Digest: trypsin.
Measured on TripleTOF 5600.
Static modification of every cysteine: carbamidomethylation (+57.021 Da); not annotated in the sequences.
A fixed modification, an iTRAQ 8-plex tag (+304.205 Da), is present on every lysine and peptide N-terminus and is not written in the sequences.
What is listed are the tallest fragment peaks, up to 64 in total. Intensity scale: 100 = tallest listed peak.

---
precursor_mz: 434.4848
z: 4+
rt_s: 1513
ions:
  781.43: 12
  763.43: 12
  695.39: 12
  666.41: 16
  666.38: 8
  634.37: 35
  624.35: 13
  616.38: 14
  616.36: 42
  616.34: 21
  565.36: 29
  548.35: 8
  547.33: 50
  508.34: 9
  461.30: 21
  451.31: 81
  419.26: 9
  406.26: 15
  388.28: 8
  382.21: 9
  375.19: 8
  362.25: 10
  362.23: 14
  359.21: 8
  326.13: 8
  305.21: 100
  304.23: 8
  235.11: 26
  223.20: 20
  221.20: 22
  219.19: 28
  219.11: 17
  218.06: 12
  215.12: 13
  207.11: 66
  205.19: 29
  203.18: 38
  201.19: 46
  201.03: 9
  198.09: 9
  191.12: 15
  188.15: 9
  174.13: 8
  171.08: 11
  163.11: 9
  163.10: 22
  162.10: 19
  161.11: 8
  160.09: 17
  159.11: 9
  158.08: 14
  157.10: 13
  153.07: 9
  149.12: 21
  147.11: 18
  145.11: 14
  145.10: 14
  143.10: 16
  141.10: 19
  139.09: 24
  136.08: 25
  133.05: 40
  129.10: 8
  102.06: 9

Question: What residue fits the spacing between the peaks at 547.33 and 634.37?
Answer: Here the gap is 87.04, a match for serine (S) with its residue mass of 87.03.

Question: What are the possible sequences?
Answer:
1. EISFAGCTNK - near certain

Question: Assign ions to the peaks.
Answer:
305.21: cleaved tag
451.31: y1
547.33: b2
616.36: b3-18
634.37: b3
565.36: y2
666.41: y3
406.26: a1
763.43: b4-18
781.43: b4

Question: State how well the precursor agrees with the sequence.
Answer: Theory gives m/z 434.4881; the error is then -7.5 ppm.

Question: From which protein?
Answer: Mucin 2, oligomeric mucus/gel-forming (A0ABI7W546), residues 1102 to 1111; the same sequence is also encoded elsewhere (other genes: 1).

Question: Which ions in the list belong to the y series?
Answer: y1, y2 and y3.